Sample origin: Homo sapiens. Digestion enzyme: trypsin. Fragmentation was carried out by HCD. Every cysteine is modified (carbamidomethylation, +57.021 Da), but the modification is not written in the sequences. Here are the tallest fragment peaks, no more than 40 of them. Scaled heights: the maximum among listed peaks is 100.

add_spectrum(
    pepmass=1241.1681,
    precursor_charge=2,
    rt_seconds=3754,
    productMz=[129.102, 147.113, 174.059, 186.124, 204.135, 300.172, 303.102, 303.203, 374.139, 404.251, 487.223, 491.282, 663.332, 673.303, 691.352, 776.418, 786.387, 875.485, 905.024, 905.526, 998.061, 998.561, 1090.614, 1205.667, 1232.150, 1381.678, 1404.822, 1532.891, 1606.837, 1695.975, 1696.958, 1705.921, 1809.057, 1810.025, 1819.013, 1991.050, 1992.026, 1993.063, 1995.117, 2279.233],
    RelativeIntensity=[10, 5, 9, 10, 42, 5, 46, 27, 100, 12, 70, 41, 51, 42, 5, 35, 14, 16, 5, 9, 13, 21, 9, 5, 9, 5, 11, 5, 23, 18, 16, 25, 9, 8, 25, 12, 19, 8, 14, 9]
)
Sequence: [+42.0106]-MEAIWLYQFRLIVIGDSTVGK, 99%
Molecular formula: C116H181N27O31S | Calculated mass: 2480.3138 Da | Mass error: +3.2 ppm | Share of listed intensity explained: 87% | Protein's organism: Homo sapiens | Residues the ladder does not order: F9-I12, G15-D16
Annotated peaks: 147.113: y1 | 204.135: y2 | 303.203: y3 | 404.251: y4 | 491.282: y5 | 663.332: y7 | 776.418: y8 | 875.485: y9 | 1404.822: y13 | 1532.891: y14 | 905.024: y16++ | 1995.117: y17 | 998.061: y17++ | 174.059: b1 | 303.102: b2 | 374.139: b3 | 487.223: b4 | 673.303: b5 | 786.387: b6 | 1606.837: b12 | 1705.921: b13 | 1819.013: b14 | 1991.050: b16 | 129.102: y1-H2O | 186.124: y2-H2O | 1232.150: precursor-H2O++ | 300.172: IW internal | 905.526: y16++ isotope | 998.561: y17++ isotope